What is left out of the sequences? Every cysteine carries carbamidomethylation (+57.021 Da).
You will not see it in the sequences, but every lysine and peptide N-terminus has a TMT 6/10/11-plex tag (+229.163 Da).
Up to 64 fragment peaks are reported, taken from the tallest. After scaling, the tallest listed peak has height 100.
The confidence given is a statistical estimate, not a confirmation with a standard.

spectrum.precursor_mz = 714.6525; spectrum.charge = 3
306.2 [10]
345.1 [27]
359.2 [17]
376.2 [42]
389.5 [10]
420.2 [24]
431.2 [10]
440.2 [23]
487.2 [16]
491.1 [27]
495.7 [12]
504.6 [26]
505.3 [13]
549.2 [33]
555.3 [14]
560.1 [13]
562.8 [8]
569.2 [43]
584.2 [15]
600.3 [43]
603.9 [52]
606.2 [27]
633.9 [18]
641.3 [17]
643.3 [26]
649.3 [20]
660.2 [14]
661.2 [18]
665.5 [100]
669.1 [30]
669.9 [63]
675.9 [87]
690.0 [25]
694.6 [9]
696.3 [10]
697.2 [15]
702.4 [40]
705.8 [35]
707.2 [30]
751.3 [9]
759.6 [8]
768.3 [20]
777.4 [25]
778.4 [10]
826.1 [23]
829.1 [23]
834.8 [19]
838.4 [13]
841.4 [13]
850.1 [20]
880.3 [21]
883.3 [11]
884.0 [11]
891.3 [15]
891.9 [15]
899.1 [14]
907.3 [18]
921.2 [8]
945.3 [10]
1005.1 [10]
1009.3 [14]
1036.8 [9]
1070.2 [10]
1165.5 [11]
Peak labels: 376.2 (y1 +K), 491.1 (y2 +D), 606.2 (y3 +D), 707.2 (y4 +T), 838.4 (y5 +M), 1005.1 (y6 +S(ph)), 751.3 (y10++), 600.3 (y14+++), 345.1 (b1 +D), 584.2 (b4 +PAA), 641.3 (b5 +G), 440.2 (b7++ +HT), 504.6 (b8++ +E), 569.2 (b9++ +E), 826.1 (b13++), 884.0 (b14++ +D), 907.3 (y6-H3PO4), 633.9 (y9-H3PO4++), 702.4 (y10-H3PO4++), 431.2 (b7-H2O++), 603.9 (b10-H3PO4++), 777.4 (b13-H3PO4++), 834.8 (b14-H3PO4++)
Rank 1: DPAAGHTEES(ph)MTDDK [strong]
Mods: phosphorylation on S10
Chemical formula: C79[13C]8H139N20[15N]2O36PS
Calculated mass: 2140.9390 Da
Precursor mass error: -1.5 ppm
Bond coverage: 11 of 14
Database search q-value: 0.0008
Measured neutral mass: 2140.936 Da
Order taken from the database: P2-A4, H6-T7

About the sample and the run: The sample was sourced from Homo sapiens. Conditions of this sample: strain: HEK293T; material: cells; extract: phosphopeptide enrichment (Fe-NTA); fraction: 1. Proteins were cut into peptides with trypsin. Fragmentation by CID; spectra measured on Orbitrap Fusion Lumos. MS2 resolution: low (0.5 m/z tolerance).